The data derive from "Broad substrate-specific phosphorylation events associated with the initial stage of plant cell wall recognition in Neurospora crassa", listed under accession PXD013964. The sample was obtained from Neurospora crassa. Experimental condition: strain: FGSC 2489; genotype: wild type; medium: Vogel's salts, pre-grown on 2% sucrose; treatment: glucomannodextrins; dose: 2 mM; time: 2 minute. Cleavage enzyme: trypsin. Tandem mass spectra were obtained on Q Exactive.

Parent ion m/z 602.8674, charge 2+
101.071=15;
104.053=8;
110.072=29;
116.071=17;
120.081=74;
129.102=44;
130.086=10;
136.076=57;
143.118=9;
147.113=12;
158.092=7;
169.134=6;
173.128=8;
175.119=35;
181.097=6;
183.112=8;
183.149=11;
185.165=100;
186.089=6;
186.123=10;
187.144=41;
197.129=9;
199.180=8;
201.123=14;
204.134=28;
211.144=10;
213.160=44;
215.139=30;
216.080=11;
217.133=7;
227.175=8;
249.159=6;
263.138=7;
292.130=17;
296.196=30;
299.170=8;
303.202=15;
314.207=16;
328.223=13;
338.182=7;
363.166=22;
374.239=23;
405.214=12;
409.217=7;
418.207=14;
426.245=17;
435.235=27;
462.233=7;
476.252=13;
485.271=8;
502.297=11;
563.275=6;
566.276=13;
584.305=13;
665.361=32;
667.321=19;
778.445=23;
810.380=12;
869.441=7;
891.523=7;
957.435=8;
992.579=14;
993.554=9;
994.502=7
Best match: LVTLLYQAVGK - high, 99%
Chemical formula: C57H97N13O15 | Calculated mass: 1203.7227 Da | Matched intensity: 51% | Backbone bonds with an ion: 9 of 10 | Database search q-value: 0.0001 | Taxon: Neurospora crassa | Neutral mass: 1203.720 Da | Order not fixed by the main ion series: L1-V2
Fragment matches: 101.071 imm(Q), 129.102 y1-H2O, 130.086 y1-NH3, 136.076 imm(Y), 147.113 y1, 185.165 a2, 186.123 y2-H2O, 204.134 y2, 213.160 b2, 296.196 b3-H2O, 299.170 internal-QAV, 303.202 y3, 314.207 b3, 328.223 internal-TLL, 363.166 internal-YQA, 374.239 y4, 405.214 internal-LYQ, 462.233 internal-YQAV, 476.252 internal-LYQA, 485.271 y5-NH3, 502.297 y5, 665.361 y6, 778.445 y7, 891.523 y8, 992.579 y9